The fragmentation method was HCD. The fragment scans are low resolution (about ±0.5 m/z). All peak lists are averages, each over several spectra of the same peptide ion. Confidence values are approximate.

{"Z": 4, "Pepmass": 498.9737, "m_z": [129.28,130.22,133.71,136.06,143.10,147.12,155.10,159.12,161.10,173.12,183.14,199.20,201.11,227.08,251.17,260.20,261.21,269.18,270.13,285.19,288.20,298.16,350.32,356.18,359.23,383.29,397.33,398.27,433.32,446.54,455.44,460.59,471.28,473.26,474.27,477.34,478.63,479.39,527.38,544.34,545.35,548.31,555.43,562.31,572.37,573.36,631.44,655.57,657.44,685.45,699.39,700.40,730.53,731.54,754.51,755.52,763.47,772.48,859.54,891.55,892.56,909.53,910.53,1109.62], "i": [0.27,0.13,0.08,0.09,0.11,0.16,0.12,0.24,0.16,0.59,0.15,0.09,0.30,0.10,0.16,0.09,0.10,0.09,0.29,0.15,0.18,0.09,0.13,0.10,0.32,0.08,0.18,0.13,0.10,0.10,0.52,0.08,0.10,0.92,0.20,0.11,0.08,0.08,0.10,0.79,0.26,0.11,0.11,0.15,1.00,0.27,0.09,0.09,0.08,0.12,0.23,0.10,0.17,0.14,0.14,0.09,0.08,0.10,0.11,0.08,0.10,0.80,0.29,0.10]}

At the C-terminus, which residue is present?
Lysine [K].

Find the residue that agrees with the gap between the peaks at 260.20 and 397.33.
The gap equals 137.13 and corresponds to histidine (H), which has a residue mass of 137.06.

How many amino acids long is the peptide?
The peptide is 16 residues long.

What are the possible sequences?
TSSMHC(+57.02)FEGPEWFHLK
Confidence: firm

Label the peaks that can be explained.
y1 at 147.12 | imm. W at 159.12 | a2 at 161.10 | y3^2 at 199.20 | y2 at 260.20 | y3 at 397.33 | y4 or b5 at 544.34 | y5 at 730.53 | y6 or y13^2 at 859.54

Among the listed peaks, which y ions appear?
y1, y2, y3 and y5.